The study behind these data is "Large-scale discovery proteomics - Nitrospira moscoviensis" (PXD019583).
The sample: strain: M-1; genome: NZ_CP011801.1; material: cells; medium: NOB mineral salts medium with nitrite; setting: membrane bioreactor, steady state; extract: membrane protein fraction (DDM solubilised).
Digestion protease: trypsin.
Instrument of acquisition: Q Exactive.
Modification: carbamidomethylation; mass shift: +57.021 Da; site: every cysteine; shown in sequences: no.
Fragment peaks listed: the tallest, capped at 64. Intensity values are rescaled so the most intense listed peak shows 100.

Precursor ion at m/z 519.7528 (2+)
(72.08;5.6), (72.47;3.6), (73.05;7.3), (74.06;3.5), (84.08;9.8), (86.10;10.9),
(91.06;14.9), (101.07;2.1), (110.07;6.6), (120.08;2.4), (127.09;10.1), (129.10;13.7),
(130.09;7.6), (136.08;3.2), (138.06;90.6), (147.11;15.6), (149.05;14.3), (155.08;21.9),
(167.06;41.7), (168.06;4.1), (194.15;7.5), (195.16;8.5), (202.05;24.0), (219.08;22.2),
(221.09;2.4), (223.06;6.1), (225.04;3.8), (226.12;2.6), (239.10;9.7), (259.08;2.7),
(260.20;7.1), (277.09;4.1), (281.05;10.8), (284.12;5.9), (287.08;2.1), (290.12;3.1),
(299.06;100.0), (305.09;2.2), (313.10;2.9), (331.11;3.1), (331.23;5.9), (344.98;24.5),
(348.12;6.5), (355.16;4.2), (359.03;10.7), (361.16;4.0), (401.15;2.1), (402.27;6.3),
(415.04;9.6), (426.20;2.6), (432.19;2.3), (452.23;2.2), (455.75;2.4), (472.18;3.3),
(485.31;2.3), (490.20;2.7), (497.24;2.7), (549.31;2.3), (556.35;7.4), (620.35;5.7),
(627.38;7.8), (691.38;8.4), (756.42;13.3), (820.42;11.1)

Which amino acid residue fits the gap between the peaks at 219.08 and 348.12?
The spacing comes out at 129.04. That corresponds to glutamate (E), residue mass 129.04.

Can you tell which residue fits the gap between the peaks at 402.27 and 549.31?
The separation is 147.04, consistent with methionine (M) with oxidation at residue mass 147.04.

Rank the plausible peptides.
AM[+15.9949]EAAM[+15.9949]AALK
Match probability: 0.99

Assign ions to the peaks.
m/z 84.08: imm(K-NH3)
m/z 86.10: imm(L/I)
m/z 129.10: y1-H2O
m/z 130.09: y1-NH3
m/z 147.11: y1
m/z 155.08: b2-CH4SO
m/z 219.08: b2
m/z 260.20: y2
m/z 284.12: b3-CH4SO
m/z 331.23: y3
m/z 348.12: b3
m/z 355.16: b4-CH4SO
m/z 401.15: b4-H2O
m/z 402.27: y4
m/z 426.20: b5-CH4SO
m/z 472.18: b5-H2O
m/z 485.31: y5-CH4SO
m/z 490.20: b5
m/z 549.31: y5
m/z 556.35: y6-CH4SO
m/z 620.35: y6
m/z 627.38: y7-CH4SO
m/z 691.38: y7
m/z 756.42: y8-CH4SO
m/z 820.42: y8